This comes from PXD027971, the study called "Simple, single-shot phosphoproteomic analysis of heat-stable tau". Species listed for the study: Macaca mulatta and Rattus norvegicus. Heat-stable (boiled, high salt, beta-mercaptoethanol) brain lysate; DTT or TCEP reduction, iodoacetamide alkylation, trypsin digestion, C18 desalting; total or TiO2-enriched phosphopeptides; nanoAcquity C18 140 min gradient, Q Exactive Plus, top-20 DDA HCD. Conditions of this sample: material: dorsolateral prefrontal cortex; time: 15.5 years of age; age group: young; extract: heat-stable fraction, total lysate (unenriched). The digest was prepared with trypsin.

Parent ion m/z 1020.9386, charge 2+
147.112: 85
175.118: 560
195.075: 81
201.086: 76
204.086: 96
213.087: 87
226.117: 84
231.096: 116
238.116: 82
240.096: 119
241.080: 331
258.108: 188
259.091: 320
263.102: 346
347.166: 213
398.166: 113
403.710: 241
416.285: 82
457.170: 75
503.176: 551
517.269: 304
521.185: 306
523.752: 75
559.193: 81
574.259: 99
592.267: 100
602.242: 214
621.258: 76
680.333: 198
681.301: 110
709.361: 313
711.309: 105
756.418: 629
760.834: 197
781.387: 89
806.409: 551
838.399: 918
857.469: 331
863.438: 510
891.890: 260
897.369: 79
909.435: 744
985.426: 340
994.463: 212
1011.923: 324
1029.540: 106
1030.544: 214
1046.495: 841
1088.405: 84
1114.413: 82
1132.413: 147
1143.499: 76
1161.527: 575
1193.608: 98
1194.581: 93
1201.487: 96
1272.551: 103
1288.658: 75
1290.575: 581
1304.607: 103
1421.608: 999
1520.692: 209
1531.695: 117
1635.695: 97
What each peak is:
y1 +R	175.118
y3 +GD	347.166
y5 +GL	517.269
y6 +Y	680.333
y7 +T	781.387
y8 +G	838.399
y9 +A	909.435
y10 +H	1046.495
y10++	523.752
y11 +D	1161.527
y12 +E	1290.575
y13 +M	1421.608
y13++	711.309
y14 +V	1520.692
y14++	760.834
y15 +D	1635.695
y16++ +F	891.890
b2 +Q(deam)E	259.091
b4 +FD	521.185
b9	1132.413
b10++ +A	602.242
y11-H2O	1143.499
y12-H2O	1272.551
b2-H2O	241.080
b4-H2O	503.176
b9-H2O	1114.413
a2	231.096
precursor-H2O++	1011.923
int. FD	263.102
Potential peptides:
* Q(deam)EFDVMEDHAGTYGLGDR (favoured)
* QEFDVMEDHAGTYGLGDR via the M+1 peak (outside chance)
Either deamidation, or the instrument picked a heavier isotope.